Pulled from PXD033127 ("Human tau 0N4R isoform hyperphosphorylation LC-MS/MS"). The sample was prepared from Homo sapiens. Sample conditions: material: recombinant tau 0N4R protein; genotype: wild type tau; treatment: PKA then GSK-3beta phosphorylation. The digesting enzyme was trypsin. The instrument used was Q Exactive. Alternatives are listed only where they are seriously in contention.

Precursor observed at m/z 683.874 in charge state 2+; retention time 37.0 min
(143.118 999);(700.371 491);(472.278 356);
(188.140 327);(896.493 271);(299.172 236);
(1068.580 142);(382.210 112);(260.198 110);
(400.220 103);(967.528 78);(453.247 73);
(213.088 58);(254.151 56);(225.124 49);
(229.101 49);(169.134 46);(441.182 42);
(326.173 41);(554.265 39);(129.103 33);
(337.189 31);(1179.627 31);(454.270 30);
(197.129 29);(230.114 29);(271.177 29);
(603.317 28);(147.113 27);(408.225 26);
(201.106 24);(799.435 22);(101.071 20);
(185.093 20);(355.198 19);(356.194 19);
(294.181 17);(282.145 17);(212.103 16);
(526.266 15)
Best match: (+57.02)-LQTAPVPMPDLK
Est. probability: 0.75
Neutral mass: 1365.733 Da
Peak annotations: 101.07 = imm(Q), 129.10 = y(1)-H2O, 143.12 = a(1), 147.11 = y(1), 169.13 = int PV-CO, 185.09 = int PD-CO, 197.13 = int PV, 201.11 = int PM-CO, 212.10 = int QT-H2O, 213.09 = int PD, 229.10 = int PM, 230.11 = int QT, 260.20 = y(2), 271.18 = a(2), 282.15 = b(2)-NH3, 294.18 = int PVP, 299.17 = b(2), 326.17 = int PDL, 382.21 = b(3)-H2O, 400.22 = b(3), 441.18 = int PMPD, 453.25 = b(4)-H2O, 454.27 = y(4)-H2O, 472.28 = y(4), 554.27 = int PMPDL, 603.32 = y(5), 700.37 = y(6), 799.44 = y(7), 896.49 = y(8), 967.53 = y(9), 1068.58 = y(10)